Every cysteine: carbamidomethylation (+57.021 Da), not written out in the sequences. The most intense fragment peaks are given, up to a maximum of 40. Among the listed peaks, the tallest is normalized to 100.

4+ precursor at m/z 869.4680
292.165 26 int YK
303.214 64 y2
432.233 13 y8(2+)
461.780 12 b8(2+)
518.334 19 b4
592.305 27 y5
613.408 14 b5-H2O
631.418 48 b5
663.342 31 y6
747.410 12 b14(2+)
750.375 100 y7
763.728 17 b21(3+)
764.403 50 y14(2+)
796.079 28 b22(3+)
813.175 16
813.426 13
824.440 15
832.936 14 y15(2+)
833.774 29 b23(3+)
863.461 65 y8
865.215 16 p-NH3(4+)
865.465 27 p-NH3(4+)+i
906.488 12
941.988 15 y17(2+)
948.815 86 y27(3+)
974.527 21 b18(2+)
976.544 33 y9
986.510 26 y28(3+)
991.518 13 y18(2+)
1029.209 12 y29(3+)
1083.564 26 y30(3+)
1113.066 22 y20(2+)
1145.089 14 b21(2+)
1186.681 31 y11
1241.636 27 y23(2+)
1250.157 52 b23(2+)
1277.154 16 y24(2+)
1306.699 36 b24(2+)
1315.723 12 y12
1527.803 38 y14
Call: ILYKLPGHAGSINEVAFHPDEPIIISASSDKR
Conf.: confident
Molecular formula: C157H248N42O47
Matched intensity: 95%
From protein: U5 small nuclear ribonucleoprotein 40 kDa protein (SNRNP40, Q96DI7)
Residues: 319-350

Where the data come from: Sampled organism(s): Homo sapiens. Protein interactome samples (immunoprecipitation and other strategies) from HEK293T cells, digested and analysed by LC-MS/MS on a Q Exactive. Sample details: strain: HEK293T; material: cells; treatment: MAGED2 R446C bait; genotype: MAGED2 R446C. The digest was prepared with trypsin. The technique used to fragment the peptides was HCD.